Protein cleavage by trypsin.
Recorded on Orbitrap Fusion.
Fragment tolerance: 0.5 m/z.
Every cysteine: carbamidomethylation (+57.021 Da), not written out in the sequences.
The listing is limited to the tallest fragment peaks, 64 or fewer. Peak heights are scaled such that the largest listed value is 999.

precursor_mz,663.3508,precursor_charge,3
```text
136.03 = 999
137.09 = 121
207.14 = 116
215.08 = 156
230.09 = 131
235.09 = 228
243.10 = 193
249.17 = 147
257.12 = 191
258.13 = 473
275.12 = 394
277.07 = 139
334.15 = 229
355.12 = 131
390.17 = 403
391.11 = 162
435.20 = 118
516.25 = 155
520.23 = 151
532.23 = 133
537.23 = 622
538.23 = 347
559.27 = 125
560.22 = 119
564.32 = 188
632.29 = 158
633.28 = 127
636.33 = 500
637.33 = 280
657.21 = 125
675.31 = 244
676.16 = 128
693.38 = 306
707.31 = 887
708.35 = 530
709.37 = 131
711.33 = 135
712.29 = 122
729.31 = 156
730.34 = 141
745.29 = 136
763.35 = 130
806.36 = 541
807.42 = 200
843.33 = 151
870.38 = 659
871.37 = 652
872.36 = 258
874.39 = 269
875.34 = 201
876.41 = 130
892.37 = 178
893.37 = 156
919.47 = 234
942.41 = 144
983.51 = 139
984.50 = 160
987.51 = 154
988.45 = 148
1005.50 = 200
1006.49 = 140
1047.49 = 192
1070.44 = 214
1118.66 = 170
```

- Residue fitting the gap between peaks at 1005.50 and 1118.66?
  The spacing comes out at 113.16. That corresponds to leucine or isoleucine (L/I), residue mass 113.08.

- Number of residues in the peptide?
  Residue count: 17.

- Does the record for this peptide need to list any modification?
  Nope.

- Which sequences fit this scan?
  LETQSLGYLLYAVFDQK, probability 99%

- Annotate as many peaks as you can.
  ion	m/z
imm Y	136.03
a2	215.08
b2	243.10
y2-H2O	257.12
y2-NH3	258.13
y2	275.12
y3	390.17
y4-NH3	520.23
y4	537.23
b5	559.27
b11-H2O++	632.29
y5	636.33
y6	707.31
y6 13C	708.35
b7-H2O	711.33
b7	729.31
y7	870.38
b8-H2O	874.39
b8	892.37
y8	983.51
b9-H2O	987.51
b9	1005.50
b9 13C	1006.49
b10	1118.66

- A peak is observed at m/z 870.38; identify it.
  Peak m/z 870.38 -> y7: the last 7 residues (YAVFDQK), charge 1+.